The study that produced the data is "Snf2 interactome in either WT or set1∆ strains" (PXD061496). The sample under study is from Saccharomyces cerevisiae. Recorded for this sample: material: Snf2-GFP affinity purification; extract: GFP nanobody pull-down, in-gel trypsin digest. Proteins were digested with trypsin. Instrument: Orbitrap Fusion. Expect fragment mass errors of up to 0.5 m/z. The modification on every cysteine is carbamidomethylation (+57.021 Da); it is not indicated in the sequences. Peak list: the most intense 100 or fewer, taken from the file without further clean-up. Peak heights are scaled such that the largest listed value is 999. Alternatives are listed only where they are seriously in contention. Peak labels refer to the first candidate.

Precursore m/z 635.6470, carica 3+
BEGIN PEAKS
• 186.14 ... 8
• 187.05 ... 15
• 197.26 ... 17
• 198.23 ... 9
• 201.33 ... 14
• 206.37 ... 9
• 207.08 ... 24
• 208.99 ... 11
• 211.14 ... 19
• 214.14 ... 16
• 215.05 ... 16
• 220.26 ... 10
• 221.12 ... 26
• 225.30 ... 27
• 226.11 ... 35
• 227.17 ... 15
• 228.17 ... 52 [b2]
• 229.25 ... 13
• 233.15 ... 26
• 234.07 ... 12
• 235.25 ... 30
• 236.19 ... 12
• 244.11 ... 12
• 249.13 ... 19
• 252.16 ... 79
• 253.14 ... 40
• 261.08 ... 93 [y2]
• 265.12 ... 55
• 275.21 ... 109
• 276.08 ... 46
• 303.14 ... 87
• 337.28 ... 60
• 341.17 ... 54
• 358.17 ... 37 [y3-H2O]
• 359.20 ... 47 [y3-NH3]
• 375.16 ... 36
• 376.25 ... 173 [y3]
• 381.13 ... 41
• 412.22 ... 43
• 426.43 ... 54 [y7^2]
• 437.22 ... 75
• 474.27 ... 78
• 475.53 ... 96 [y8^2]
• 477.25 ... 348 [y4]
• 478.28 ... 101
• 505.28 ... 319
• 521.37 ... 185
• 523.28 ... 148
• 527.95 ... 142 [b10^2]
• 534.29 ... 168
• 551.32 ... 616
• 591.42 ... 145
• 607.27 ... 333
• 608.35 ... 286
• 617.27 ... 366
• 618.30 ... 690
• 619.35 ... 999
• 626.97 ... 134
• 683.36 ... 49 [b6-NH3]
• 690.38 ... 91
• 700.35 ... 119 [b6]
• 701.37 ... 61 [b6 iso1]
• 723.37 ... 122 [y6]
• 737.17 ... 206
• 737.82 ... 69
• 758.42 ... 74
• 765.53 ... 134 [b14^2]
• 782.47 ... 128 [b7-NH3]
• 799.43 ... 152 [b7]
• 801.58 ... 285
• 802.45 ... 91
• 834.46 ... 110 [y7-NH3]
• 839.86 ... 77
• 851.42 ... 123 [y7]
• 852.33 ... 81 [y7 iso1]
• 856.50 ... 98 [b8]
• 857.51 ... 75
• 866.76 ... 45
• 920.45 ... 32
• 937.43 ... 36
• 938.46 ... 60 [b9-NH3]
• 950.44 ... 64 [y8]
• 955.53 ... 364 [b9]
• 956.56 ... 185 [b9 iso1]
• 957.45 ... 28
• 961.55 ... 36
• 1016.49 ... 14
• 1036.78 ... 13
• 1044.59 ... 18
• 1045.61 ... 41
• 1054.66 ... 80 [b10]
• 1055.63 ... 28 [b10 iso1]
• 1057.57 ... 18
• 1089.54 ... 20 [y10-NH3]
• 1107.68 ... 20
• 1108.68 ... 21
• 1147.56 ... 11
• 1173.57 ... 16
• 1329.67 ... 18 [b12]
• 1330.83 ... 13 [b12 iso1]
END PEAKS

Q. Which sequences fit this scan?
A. LNEDDLVGVVQM[Oxidation]VTDNK
ID confidence: very strong

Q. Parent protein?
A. Transcription initiation factor TFIID subunit 14 (TAF14, P35189), residues 189 to 205.

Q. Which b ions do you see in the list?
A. b2, b6, b7, b8, b9, b10, b12 and b14.

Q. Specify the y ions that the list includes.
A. y2, y3, y4, y6, y7 and y8.

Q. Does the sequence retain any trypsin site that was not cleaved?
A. Missed sites: 0.